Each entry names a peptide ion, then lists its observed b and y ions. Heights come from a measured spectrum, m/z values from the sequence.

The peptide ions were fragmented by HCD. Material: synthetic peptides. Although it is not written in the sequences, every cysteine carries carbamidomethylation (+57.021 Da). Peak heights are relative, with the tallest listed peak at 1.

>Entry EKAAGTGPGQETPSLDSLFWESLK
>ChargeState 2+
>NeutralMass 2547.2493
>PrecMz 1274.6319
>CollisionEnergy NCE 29
  peak_mz         I       ion
=============================
  147.113      0.14        y1
  260.197      0.19        y2
  329.182      0.18        b3
  347.229      0.72        y3
  400.219      0.15        b4
  457.241      0.12        b5
  476.271      0.42        y4
  558.288      0.24        b6
  615.310      0.26        b7
  662.351      0.77        y5
  809.419      0.36        y6
  897.442      0.28       b10
  922.503      0.14        y7
  943.960      0.14   b19(2+)
  967.481      0.13   y17(2+)
  995.991      0.13   y18(2+)
 1009.535      0.64        y8
 1026.485      0.43       b11
 1101.521      0.13   b21(2+)
 1110.545      0.32   y21(2+)
 1124.562      0.16        y9
 1127.533      0.62       b12
 1146.063      0.28   y22(2+)
 1421.731      1.00       y12
 1522.779      0.34       y13
 1539.729      0.25       b16
 1651.821      0.15       y14
 1990.976      0.12       y18

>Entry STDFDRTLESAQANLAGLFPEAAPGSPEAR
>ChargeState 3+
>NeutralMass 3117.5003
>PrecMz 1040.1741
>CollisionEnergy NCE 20
  peak_mz         I       ion
=============================
  175.119      0.01        y1
  246.156      0.02        y2
  357.182      0.02    y7(2+)
  472.251      0.07        y4
  541.267      0.31   y11(2+)
  559.283      0.01        y5
  614.801      0.15   y12(2+)
  616.305      0.03        y6
  676.310      0.02   b12(2+)
  699.854      0.01   y14(2+)
  711.828      0.03   b13(2+)
  713.358      0.49        y7
  735.373      0.02   y15(2+)
  768.850      0.06   b14(2+)
  784.395      0.11        y8
  825.392      0.18   b15(2+)
  848.936      0.01   y17(2+)
  855.432      0.08        y9
  860.910      0.10   b16(2+)
  889.421      0.16   b17(2+)
  936.442      0.03        b8
  945.963      0.18   b18(2+)
  984.474      0.06       y10
 1019.497      0.20   b19(2+)
 1065.485      0.06        b9
 1081.527      1.00       y11
 1148.582      0.01   y23(2+)
 1152.517      0.03       b10
 1168.064      0.02   b22(2+)
 1203.582      0.06   b23(2+)
 1223.554      0.03       b11
 1228.596      0.23       y12
 1324.135      0.01   b26(2+)
 1341.680      0.03       y13
 1351.612      0.05       b12
 1398.701      0.10       y14
 1422.650      0.02       b13
 1469.738      0.05       y15
 1536.693      0.01       b14
 1649.777      0.02       b15
 1720.814      0.03       b16
 1890.919      0.02       b18

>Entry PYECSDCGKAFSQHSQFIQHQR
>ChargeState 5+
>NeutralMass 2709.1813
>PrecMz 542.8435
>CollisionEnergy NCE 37
  peak_mz         I       ion
=============================
  175.119      0.86        y1
  220.622      0.14    y3(2+)
  261.123      0.42        b2
  303.178      0.43        y2
  390.166      0.24        b3
  414.727      0.13    y6(2+)
  440.236      0.85        y3
  522.273      0.17    y8(2+)
  568.295      1.00        y4
  590.802      0.25    y9(2+)
  681.379      0.42        y5
  698.347      0.18   y11(2+)
  771.882      0.13   y12(2+)
  828.448      0.51        y6
  956.506      0.26        y7
 1043.538      0.41        y8